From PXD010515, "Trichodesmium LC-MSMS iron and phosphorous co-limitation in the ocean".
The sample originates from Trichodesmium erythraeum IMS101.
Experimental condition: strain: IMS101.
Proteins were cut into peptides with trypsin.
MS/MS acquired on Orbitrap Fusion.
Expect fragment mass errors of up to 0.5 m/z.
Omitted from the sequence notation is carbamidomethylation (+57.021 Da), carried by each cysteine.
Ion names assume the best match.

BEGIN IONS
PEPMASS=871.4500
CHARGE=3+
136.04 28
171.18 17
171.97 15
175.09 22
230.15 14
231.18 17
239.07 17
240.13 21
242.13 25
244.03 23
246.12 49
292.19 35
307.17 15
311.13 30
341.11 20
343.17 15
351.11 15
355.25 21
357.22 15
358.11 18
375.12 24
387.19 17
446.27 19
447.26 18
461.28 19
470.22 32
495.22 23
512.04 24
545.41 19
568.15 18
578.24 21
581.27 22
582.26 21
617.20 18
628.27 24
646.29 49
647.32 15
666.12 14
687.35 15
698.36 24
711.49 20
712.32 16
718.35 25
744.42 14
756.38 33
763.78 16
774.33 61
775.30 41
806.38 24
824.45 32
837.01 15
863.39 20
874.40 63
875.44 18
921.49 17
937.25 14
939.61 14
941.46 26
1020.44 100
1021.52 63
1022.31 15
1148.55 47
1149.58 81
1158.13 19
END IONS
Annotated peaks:
m/z 175.09: y1 +R
m/z 246.12: y2 +A
m/z 375.12: y3 +E
m/z 446.27: y4 +A
m/z 646.29: y6 +TV
m/z 774.33: y7 +Q
m/z 1020.44: y9 +FV
m/z 1148.55: y10 +Q
m/z 763.78: y13++ +SYQ
m/z 242.13: b2 +QI
m/z 355.25: b3 +L
m/z 824.45: b7
m/z 939.61: b8 +D
m/z 470.22: b8++
m/z 358.11: y3-NH3
m/z 628.27: y6-H2O
m/z 756.38: y7-H2O
m/z 581.27: b5-NH3
m/z 806.38: b7-H2O
m/z 921.49: b8-H2O
m/z 711.49: b6 or y12-H2O++
m/z 136.04: Y immonium
m/z 647.32: y6 13C
m/z 1021.52: y9 13C
Peptide call: QILQDLIDFSYQQFVQTVAEAR
Assignment confidence: 99%
PTMs: none | Elemental formula: C118H182N30O37 | Monoisotopic mass: 2611.3282 Da | Error: -0.0 ppm | Matched intensity: 46% | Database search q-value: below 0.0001 | Protein match: Signal peptide peptidase A. Serine peptidase. MEROPS family S49 (Tery_2494, Q111X3) | Location: 152-173 | Measured neutral mass: 2611.328 Da | Residues the ladder does not order: Q1-I2, Q4-I7, S10-Q12, F14-V15, T17-V18